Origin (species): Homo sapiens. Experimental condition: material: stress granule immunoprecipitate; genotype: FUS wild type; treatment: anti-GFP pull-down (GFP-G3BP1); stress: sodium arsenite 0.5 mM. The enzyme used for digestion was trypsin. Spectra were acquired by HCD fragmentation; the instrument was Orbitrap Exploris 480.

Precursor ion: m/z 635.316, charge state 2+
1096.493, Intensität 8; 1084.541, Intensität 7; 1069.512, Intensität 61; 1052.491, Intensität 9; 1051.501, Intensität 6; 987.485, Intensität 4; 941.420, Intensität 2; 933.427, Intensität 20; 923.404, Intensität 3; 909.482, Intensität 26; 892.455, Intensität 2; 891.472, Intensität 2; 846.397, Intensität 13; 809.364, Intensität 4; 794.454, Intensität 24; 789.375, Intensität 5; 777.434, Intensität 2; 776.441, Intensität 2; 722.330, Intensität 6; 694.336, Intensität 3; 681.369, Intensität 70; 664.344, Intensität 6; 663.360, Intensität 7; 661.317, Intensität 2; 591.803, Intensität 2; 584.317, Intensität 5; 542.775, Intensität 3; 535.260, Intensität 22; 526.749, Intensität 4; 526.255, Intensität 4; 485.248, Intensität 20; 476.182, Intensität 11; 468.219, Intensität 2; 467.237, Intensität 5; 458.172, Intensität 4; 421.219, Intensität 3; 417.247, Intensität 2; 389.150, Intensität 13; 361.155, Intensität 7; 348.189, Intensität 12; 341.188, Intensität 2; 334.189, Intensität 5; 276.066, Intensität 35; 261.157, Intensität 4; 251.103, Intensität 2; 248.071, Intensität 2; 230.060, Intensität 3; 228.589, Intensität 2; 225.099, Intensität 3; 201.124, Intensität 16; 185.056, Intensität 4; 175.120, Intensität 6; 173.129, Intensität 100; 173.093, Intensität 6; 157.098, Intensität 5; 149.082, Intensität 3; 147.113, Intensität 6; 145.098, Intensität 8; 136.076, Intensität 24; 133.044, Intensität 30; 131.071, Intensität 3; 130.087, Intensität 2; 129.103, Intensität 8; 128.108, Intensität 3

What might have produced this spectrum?
- SIC[+57.0215]DLPVHSNK (prob. 0.99)

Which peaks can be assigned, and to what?
y1: 147.11
y2: 261.16
y3: 348.19
y4: 485.25
y5: 584.32
y6: 681.37
y6^2: 341.19
y7: 794.45
y8: 909.48
y9: 1069.51
y9^2: 535.26
y10^2: 591.80
b2: 201.12
b3: 361.16
b4: 476.18
y1-18: 129.10
y1-17: 130.09
y4-18: 467.24
y4-17: 468.22
y6-18: 663.36
y6-17: 664.34
y7-18: 776.44
y7-17: 777.43
y8-18: 891.47
y8-17: 892.46
y9-18: 1051.50
y9-17: 1052.49
y9-18^2: 526.26
y9-17^2: 526.75
b4-18: 458.17
a2: 173.13
int HS: 225.10
int C[+57.0215]D-28: 248.07
int C[+57.0215]D: 276.07
int PVH: 334.19
int IC[+57.0215]D: 389.15
int PVHS: 421.22
immonium C(cam): 133.04

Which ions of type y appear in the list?
y1, y2, y3, y4, y5, y6, y7, y8, y9 and y10.

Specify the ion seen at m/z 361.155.
The peak at m/z 361.155 comes from b3, that is, the first 3 residues (SIC), charge 1+.

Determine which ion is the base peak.
Peak at m/z 173.129, assigned a2: the first 2 residues (SI), charge 1+, minus CO.